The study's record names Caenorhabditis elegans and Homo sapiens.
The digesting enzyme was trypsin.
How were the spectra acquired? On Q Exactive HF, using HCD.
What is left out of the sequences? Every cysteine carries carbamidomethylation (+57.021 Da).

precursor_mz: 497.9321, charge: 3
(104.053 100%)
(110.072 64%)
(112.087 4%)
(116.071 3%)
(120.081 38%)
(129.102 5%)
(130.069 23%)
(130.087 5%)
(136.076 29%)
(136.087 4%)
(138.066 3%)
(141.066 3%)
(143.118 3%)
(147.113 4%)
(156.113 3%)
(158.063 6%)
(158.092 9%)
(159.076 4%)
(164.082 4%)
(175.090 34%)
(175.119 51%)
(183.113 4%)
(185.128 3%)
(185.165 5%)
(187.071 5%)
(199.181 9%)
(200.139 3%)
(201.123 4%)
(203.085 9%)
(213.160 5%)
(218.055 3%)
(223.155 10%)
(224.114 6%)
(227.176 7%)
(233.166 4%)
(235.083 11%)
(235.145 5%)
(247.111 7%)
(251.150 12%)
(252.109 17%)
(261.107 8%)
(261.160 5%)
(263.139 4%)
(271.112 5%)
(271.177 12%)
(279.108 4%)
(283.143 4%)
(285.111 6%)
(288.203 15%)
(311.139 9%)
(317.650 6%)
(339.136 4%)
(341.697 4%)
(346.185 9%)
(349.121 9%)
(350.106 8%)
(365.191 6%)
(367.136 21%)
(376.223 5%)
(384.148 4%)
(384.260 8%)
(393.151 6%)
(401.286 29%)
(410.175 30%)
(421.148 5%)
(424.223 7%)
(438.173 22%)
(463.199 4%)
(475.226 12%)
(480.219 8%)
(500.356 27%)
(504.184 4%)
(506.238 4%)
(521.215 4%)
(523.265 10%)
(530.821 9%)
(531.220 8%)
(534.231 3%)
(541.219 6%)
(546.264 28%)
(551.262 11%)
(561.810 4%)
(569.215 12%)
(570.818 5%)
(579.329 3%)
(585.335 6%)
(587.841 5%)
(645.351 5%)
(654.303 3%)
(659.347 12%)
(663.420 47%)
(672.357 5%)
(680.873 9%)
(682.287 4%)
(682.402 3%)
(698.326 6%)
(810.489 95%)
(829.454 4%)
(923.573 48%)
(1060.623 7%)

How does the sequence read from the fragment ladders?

Since the precursor at m/z 497.9321 has charge 3+, its neutral mass is 1490.774 Da.

From the C-terminus, the y series, with water plus one proton (19.018) as its origin:
y1 175.119: +156.101 = R
y2 288.203: +113.084 = L/I
y3 401.286: +113.083 = L/I
y4 500.356: +99.070 = V
y5 663.420: +163.064 = Y
y6 810.489: +147.069 = F
y7 923.573: +113.084 = L/I
y8 1060.623: +137.050 = H
Step from the last y ion to MH+: 431.16 = unidentified residues

b ladder, starting at 1.007 for a proton, read from the N-terminus:
b2 203.085: +202.078 = tentatively A + M, or D + S, or T + T, order unknown
b(n) 569.215: +366.130 = unidentified residues

Across the two ladders, b 203.085 to the complement of y 1060.623: 229.08 = tentatively D + N, order unknown

Putting the steps together: <gap 202.078><gap 229.08>HLFYVLLR. This is not a full sequence. I and L are not distinguished.

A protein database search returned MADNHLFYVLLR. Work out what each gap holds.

202.078: MA, 202.078 by calculation
229.08: DN, 229.070 by calculation
Calculated mass 1490.770 Da; observed 1490.774 Da.

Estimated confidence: 0.99
Assigned peaks:
104.053 immonium M
110.072 immonium H
112.087 immonium R-17
120.081 immonium F
136.076 immonium Y
158.092 y1-17
159.076 int AD-28
175.090 a2
175.119 y1
185.165 int VL-28
187.071 int AD
199.181 int LL-28
203.085 b2
213.160 int VL
223.155 int HL-28
224.114 int NH-28
227.176 int LL
233.166 int LF-28
235.145 int YV-28
251.150 int HL
252.109 int NH
261.160 int LF
263.139 int YV
271.177 y2-17
283.143 int FY-28
285.111 b5^2
288.203 y2
311.139 int FY
365.191 int NHL
367.136 int DNH
376.223 int YVL
384.260 y3-17
401.286 y3
424.223 int LFY
438.173 int ADNH
480.219 int DNHL
500.356 y4
530.821 y8^2
541.219 a5
569.215 b5
579.329 y9-17^2
587.841 y9^2
645.351 y10^2
663.420 y5
672.357 y11-17^2
680.873 y11^2
810.489 y6
923.573 y7
1060.623 y8